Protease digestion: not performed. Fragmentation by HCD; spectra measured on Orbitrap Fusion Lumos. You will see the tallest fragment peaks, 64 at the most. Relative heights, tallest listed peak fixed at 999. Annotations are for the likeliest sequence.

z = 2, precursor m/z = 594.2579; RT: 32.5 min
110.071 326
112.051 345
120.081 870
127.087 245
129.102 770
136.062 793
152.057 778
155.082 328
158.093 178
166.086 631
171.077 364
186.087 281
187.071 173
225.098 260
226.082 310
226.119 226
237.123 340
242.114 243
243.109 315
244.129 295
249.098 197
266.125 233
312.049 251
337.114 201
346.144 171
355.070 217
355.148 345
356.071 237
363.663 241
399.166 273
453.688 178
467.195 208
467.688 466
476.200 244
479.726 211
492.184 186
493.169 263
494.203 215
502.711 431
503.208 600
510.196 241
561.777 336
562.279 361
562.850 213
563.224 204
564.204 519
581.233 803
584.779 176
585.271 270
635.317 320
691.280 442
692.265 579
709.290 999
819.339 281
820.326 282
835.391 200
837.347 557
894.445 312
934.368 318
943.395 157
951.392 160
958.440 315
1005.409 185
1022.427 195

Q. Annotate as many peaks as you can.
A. y1 +F at 166.086 | y2 +A at 237.123 | b2 +QH at 266.125 | b4 +DE at 510.196 | b5 +A at 581.233 | b6 +Q at 709.290 | b6++ at 355.148 | b7 +Q at 837.347 | b8 +N at 951.392 | b8++ at 476.200 | b9 +A at 1022.427 | b2-NH3 at 249.098 | b4-H2O at 492.184 | b4-NH3 at 493.169 | b5-H2O at 563.224 | b5-NH3 at 564.204 | b6-H2O at 691.280 | b6-NH3 at 692.265 | b6-H2O++ at 346.144 | b7-H2O at 819.339 | b7-NH3 at 820.326 | b8-NH3 at 934.368 | b8-H2O++ at 467.195 | b8-NH3++ at 467.688 | b9-NH3 at 1005.409 | b9-H2O++ at 502.711 | b9-NH3++ at 503.208 | int. NA-CO at 158.093 | int. NA at 186.087 | int. QN at 243.109 | imm(H) at 110.071 | imm(F) at 120.081

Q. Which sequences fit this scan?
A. QHDEAQQNAF
How sure: very strong

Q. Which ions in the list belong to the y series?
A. y1 and y2.

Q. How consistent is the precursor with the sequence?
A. Expected m/z 594.2574; deviation +0.8 ppm.

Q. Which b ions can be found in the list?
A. b2, b4, b5, b6, b7, b8 and b9.

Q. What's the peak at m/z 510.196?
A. Ion: b4. m/z: 510.196. Corresponds to the first 4 residues (QHDE), charge 1+.